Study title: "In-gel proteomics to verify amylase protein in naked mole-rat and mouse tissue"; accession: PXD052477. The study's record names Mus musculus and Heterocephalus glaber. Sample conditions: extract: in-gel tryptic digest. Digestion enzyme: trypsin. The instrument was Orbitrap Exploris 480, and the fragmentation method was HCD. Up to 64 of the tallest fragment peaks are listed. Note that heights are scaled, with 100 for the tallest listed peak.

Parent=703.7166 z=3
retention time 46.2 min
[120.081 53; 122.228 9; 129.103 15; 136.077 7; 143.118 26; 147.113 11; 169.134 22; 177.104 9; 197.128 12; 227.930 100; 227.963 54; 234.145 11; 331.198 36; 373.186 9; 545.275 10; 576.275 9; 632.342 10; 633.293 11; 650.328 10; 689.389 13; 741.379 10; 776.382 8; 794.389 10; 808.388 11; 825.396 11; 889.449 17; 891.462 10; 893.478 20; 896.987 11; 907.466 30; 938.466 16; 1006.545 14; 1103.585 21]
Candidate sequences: {"VALNDGHSIPVLGFGTSIPSK": "fairly high"}
Modifications: none; Elemental formula: C95H153N25O29; Calculated mass: 2108.1266 Da; Precursor error: +0.6 ppm; Matched intensity: 47%; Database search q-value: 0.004; Measured neutral mass: 2108.128 Da
Interpreted peaks: 120.081 (immonium F) | 129.103 (y1-18) | 143.118 (a2) | 147.113 (y1) | 169.134 (int(PV-28)) | 197.128 (int(PV)) | 234.145 (y2) | 331.198 (y3) | 689.389 (y7) | 794.389 (b8) | 889.449 (b9-18) | 893.478 (y9) | 907.466 (b9) | 1103.585 (b11)